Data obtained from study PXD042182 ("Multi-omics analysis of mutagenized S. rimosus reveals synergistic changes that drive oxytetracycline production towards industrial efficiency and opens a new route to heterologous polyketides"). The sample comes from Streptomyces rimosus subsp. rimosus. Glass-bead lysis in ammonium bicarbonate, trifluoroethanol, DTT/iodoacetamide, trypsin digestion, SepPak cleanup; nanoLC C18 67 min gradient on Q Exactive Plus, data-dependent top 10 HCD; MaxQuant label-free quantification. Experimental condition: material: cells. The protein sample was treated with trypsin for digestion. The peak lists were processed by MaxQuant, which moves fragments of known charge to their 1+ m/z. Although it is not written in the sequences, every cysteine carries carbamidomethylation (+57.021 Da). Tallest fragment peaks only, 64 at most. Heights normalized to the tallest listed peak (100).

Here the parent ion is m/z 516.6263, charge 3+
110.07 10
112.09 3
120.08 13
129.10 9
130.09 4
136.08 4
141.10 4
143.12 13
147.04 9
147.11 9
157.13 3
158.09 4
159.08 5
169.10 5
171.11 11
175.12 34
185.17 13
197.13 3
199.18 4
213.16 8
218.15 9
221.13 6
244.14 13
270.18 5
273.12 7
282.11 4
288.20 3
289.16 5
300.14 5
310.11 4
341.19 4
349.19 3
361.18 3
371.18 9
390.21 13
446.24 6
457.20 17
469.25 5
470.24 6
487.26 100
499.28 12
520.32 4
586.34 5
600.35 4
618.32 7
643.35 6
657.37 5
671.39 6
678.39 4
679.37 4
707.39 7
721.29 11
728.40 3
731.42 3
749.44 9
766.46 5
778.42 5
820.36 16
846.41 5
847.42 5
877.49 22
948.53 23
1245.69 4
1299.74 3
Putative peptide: AVVIHGTAQALPTGGR
Probability: 99%
Elemental formula: C67H114N22O20 | Theoretical neutral mass: 1546.8580 Da | Error: -0.6 ppm | Bonds covered: 10 of 15 | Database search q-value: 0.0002 | Organism: Streptomyces rimosus | Measured neutral mass: 1546.857 Da | Order not fixed by the main ion series: A1-V2, I4-H5, G6-T7, A8-Q9
Labelled peaks:
ion	m/z
imm. H	110.07
imm. R-17	112.09
a2	143.12
y1-17	158.09
int. GT	159.08
b2	171.11
y1	175.12
int. VI-28	185.17
int. VI	213.16
y5^2	244.14
b3	270.18
y3	289.16
y4	390.21
y5-18	469.25
y5-17	470.24
y5	487.26
b5	520.32
y6	600.35
y7	671.39
b7	678.39
b8-18	731.42
b9	877.49
b10	948.53